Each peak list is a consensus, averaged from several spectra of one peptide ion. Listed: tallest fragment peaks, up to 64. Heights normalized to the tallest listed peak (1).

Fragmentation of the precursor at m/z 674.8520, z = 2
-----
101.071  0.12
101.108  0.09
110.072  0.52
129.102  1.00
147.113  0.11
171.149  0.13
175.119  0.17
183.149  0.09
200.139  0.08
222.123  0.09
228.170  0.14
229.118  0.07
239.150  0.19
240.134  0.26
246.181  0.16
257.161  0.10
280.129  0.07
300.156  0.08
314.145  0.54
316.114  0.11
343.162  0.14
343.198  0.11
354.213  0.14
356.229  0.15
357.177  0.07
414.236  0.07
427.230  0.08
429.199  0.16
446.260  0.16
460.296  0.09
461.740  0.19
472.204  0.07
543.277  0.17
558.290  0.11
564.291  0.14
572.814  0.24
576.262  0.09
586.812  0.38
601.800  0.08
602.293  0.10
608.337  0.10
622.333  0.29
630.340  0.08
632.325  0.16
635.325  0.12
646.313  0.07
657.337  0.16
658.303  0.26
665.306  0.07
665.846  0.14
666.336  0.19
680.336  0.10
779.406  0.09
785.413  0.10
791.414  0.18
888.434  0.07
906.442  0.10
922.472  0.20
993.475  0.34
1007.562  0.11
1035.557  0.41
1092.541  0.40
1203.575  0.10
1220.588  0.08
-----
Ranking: {"KQVSDGVAHIHAS": 0.99}
Modifications: none; Chemical formula: C57H93N19O19; Matched intensity: 55%; Cleavages seen: 10 of 12; Order not fixed by the main ion series: K1-Q2, G6-V7
Fragment matches: y3 at 314.145, y4 at 427.230, y5 at 564.291, y6 at 635.325, y8 at 791.414, y9 at 906.442, y10 at 993.475, y11 at 1092.541, b2 at 257.161, b3 at 356.229, b5 at 558.290, b8 at 785.413, b9 at 922.472, b9++ at 461.740, b10 at 1035.557, b11++ at 586.812, b12++ at 622.333, y9-H2O at 888.434, y12-NH3 at 1203.575, y12-H2O++ at 601.800, y12-NH3++ at 602.293, b2-H2O at 239.150, b2-NH3 at 240.134, a1 at 101.108, a10 at 1007.562, prec-H2O++ at 665.846, prec-NH3++ at 666.336, int. DGVA at 343.162, Q immonium at 101.071, H immonium at 110.072

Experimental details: Sample organism: Escherichia coli. Peptides were fragmented with HCD.